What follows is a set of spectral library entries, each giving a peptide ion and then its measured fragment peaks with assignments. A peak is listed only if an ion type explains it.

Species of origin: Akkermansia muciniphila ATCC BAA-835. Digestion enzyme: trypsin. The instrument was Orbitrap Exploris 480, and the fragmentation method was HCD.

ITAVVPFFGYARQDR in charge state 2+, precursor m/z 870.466
101.071  149 <Q immonium>
120.081  98 <F immonium>
136.075  164 <Y immonium>
143.118  97 <AV-CO internal>
171.113  92 <AV internal>
175.119  732 <y1>
197.129  145 <b2-H2O>
215.138  142 <b2>
268.165  503 <b3-H2O>
272.161  203 <TAV internal>
286.176  283 <b3>
357.251  383 <a4>
371.229  244 <TAVV internal>
385.245  736 <b4>
484.312  120 <b5>
620.298  197 <y10-NH3(2+)>
628.812  784 <y10(2+)>
678.346  260 <y11(2+)>
727.878  118 <y12(2+)>
763.402  190 <y13(2+)>
813.919  166 <y14(2+)>
861.459  338 <prec-H2O(2+)>
995.472  86 <y8-NH3>
1238.604  376 <y10-H2O>
1239.592  999 <y10-NH3>
1256.618  804 <y10>
1338.648  164 <y11-NH3>
1355.686  114 <y11>
1565.813  364 <b14>
Estimated confidence: 99%

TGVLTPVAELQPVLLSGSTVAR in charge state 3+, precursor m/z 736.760
101.071  146 <Q immonium>
102.055  63 <E immonium>
159.077  98 <b2>
169.134  363 <PV-CO internal>
175.119  115 <y1>
197.128  339 <PV internal>
201.124  54 <LS internal>
215.138  78 <LT internal>
242.150  95 <LQ internal>
258.145  316 <b3>
268.165  61 <PVA internal>
310.213  169 <PVL internal>
314.171  66 <AEL internal>
371.233  124 <b4>
397.207  195 <PVAE internal>
454.266  188 <b5-H2O>
472.278  204 <b5>
510.292  132 <PVAEL internal>
533.305  118 <y5>
550.328  151 <y11(2+)>
590.325  517 <y6>
605.351  53 <y12-H2O(2+)>
638.351  350 <PVAELQ internal>
677.358  989 <y7>
730.759  85 <prec-H2O(3+)>
790.442  728 <y8>
850.467  80 <b9-H2O>
868.477  301 <b9>
903.526  715 <y9>
981.561  113 <b10>
1002.597  108 <y10>
1081.628  56 <y11-H2O>
1099.647  999 <y11>
1109.620  302 <b11>
1227.700  112 <y12>
Estimated confidence: 99%

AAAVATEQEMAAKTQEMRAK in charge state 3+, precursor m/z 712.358
115.086  176 <a2>
129.102  193 <y1-H2O>
143.081  336 <b2>
143.118  173 <AV-CO internal>
147.113  42 <y1>
171.113  99 <AV internal>
214.118  547 <b3>
242.150  74 <AAV internal>
285.192  187 <a4>
313.187  152 <b4>
505.292  63 <y4>
632.829  63 <y11(2+)>
634.338  45 <y5>
641.322  134 <y17(3+)>
641.657  301 <y17(3+) iso1>
697.352  70 <y12(2+)>
752.380  41 <y13-H2O(2+)>
752.866  72 <y13-NH3(2+)>
761.383  148 <y13(2+)>
816.887  54 <y14-H2O(2+)>
825.899  201 <y14(2+)>
863.439  153 <y7>
876.426  516 <y15(2+)>
902.939  160 <y16-H2O(2+)>
911.944  999 <y16(2+)>
952.482  44 <y17-H2O(2+)>
961.476  345 <y17(2+)>
988.492  53 <y18-NH3(2+)>
991.534  82 <y8>
996.997  207 <y18(2+)>
1062.578  99 <y9>
1133.603  88 <y10>
1264.655  68 <y11>
Estimated confidence: 99%